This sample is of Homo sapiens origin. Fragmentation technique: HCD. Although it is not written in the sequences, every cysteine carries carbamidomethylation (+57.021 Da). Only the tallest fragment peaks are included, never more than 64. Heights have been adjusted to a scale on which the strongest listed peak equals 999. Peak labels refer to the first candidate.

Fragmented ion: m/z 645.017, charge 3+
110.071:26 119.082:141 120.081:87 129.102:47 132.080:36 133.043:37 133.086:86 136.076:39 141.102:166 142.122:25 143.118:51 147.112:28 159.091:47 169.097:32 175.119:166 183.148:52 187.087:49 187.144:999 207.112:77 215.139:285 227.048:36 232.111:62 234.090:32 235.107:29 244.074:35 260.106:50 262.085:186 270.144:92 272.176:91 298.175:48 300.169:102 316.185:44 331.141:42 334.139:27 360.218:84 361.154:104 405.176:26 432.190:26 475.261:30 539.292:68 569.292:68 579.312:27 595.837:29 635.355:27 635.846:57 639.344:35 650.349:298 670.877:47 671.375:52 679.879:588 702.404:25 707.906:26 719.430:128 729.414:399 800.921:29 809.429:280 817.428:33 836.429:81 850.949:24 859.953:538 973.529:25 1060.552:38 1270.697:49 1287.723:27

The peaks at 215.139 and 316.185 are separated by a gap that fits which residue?
Spacing 101.046 -> threonine (T), residue mass 101.048.

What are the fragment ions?
120.081 F immonium, 133.043 C(cam) immonium, 141.102 internal-AP-CO, 169.097 internal-AP, 175.119 y1, 187.144 a2, 215.139 b2, 232.111 internal-CV-CO, 234.090 internal-TC-CO, 244.074 internal-TC-H2O, 260.106 internal-CV, 262.085 internal-TC, 298.175 b3-H2O, 316.185 b3, 331.141 internal-CVA, 360.218 y5++, 361.154 internal-TCV, 432.190 internal-TCVA, 539.292 y9++, 569.292 internal-PLSGVD, 595.837 y10++, 635.355 y11-H2O++, 635.846 y11-NH3++, 639.344 prec-NH3+++, 670.877 y12-H2O++, 671.375 y12-H2O++ isotope, 679.879 y12++, 702.404 y5-NH3, 719.430 y5, 729.414 y13++, 800.921 y14-NH3++, 809.429 y14++, 817.428 y6-NH3, 850.949 y15-H2O++, 859.953 y15++, 973.529 y8-NH3, 1060.552 y9-NH3, 1270.697 y11-NH3, 1287.723 y11

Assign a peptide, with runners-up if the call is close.
#1 TLTCVAPLSGVDFQLRR: high